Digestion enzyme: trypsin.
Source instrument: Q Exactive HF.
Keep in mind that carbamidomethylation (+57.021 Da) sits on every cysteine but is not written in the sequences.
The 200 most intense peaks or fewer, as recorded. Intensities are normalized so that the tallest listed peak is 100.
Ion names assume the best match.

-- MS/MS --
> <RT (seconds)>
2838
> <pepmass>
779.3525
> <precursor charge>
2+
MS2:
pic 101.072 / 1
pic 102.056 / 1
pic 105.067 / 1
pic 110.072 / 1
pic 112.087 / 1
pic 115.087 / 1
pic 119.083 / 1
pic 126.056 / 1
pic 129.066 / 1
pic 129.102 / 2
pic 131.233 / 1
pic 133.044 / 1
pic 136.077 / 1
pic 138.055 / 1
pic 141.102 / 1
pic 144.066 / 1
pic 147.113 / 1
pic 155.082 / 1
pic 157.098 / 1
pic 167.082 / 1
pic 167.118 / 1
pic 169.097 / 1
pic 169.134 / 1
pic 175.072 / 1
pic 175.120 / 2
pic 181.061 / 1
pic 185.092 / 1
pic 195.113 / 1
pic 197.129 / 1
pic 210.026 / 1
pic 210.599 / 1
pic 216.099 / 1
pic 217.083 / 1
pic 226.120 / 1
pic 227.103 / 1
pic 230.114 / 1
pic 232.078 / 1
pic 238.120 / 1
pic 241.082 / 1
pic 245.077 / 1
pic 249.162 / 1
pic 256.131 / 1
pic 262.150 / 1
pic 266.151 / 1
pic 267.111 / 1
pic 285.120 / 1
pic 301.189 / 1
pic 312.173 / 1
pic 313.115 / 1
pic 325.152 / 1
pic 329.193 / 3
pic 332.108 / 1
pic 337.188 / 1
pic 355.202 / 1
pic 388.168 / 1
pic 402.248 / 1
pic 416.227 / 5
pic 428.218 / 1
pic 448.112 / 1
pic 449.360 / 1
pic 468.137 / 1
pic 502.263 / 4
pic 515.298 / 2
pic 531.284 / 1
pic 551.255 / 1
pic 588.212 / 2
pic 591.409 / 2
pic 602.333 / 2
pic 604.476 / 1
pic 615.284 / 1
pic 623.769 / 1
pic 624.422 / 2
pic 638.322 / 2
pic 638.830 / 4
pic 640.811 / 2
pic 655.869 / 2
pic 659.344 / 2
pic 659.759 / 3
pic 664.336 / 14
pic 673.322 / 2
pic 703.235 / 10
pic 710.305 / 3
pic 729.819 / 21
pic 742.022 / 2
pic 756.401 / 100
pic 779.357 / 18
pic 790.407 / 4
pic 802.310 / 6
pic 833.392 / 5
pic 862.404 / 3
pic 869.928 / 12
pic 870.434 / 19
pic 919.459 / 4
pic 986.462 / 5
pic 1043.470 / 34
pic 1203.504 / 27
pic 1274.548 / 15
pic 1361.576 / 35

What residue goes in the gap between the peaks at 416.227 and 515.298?
Difference 99.071, in line with valine (V) (residue mass 99.068).

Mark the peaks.
175.12 y1 +R, 329.19 y3 +PG, 416.23 y4 +S, 515.30 y5 +V, 602.33 y6 +S, 659.34 y7 +G, 756.40 y8 +P, 986.46 y10 +DD, 1043.47 y11 +G, 1203.50 y12 +C, 1274.55 y13 +A, 1361.58 y14 +S, 729.82 y15^2 +P, 197.13 b2 +VP, 355.20 b4 +SA, 802.31 b8, 312.17 y3-NH3, 266.15 b3-H2O, 337.19 b4-H2O, 169.13 a2, 779.36 precursor^2, 155.08 internal-PG, 157.10 internal-PS-CO, 167.08 internal-PS-H2O, 185.09 internal-PS, 232.08 internal-AC, 238.12 internal-PSA-H2O, 256.13 internal-PSA, 428.22 internal-PGSVS, 448.11 internal-CGDD, 588.21 internal-PSACGD, 112.09 imm. R-NH3, 133.04 imm. C(cam)

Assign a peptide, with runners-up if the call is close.
VPSACGDDPGSVSPGR (0.99)

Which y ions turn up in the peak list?
y1, y3, y4, y5, y6, y7, y8, y10, y11, y12, y13, y14 and y15.